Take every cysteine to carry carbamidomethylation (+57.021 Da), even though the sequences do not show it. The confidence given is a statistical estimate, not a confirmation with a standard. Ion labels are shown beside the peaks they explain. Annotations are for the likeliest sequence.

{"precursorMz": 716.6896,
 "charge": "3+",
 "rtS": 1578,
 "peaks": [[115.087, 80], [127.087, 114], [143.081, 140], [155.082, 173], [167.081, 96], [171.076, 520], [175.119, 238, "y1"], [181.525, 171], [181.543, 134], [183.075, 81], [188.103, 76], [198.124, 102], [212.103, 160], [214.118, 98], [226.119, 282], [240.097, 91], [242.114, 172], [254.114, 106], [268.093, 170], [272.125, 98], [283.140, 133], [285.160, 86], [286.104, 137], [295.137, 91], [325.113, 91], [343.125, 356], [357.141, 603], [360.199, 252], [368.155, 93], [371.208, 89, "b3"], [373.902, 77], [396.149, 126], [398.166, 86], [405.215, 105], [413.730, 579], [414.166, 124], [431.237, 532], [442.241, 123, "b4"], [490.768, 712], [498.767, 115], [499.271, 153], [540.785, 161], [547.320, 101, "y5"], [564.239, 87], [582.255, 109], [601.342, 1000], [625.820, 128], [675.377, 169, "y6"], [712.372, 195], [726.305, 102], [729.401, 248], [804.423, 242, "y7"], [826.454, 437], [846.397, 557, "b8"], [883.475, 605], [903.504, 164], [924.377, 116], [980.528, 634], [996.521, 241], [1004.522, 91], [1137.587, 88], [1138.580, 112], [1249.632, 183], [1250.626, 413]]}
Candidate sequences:
#1 RVN[Deamidated]ASTTDPNSTVEQSALTR [0.85]
Modifications: deamidation on N3
Molecular formula: C86H146N28O36
Theoretical neutral mass: 2147.0455 Da
Explained intensity: 11%
Bond coverage: 7 of 19
Observed mass: 2147.047 Da
Residues whose order the peaks leave open: R1-N3, S5-D8, P9-V13, S16-T19

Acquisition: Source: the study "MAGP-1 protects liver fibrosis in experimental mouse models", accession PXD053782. Species sampled: Mus musculus. Sample conditions: material: liver extracellular matrix scaffold; genotype: wild type (Mfap2+/+ littermate); treatment: carbon tetrachloride (CCl4) injection; time: 8 weeks of CCl4; extract: decellularized insoluble matrix, in-solution digest. Enzyme: trypsin. Instrument: LTQ Orbitrap Elite (fragmentation by HCD).